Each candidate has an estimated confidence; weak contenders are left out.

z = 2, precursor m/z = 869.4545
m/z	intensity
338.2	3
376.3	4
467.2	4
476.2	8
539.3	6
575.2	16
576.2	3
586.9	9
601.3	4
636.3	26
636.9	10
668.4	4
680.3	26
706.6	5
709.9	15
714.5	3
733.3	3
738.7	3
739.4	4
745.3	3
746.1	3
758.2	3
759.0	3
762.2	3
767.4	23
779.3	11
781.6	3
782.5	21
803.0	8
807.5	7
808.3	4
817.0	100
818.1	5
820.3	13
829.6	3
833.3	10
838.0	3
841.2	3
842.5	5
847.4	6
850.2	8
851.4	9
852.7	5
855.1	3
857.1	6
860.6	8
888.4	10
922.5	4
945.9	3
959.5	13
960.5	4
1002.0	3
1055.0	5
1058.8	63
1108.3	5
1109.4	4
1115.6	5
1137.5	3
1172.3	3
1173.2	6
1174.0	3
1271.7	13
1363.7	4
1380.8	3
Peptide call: (+229.16)-GTGGVDTAAVGGVFDVS, high, 99%
Modifications: a TMT 6/10/11-plex tag on the N-terminus
Monoisotopic mass: 1736.8784 Da
Mass error: +9.2 ppm
Matched intensity: 16%
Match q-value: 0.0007
Protein's organism: Homo sapiens
Measured neutral mass: 1736.894 Da
Termini: one end was not made by the enzyme
Residues the ladder does not order: G1-V5, D6-A8, G12-V13, F14-S17
Fragment annotation: 467.2 (y4); 601.3 (b5); 680.3 (y7); 779.3 (y8); 888.4 (b8); 959.5 (b9); 960.5 (b9 isotope); 1115.6 (b11); 1137.5 (y12); 1271.7 (b13)

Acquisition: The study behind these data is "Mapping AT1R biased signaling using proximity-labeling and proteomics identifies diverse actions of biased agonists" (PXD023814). The specimen is from Homo sapiens. For digestion, trypsin was used. Fragmentation: CID. Fragment tolerance: 0.5 m/z.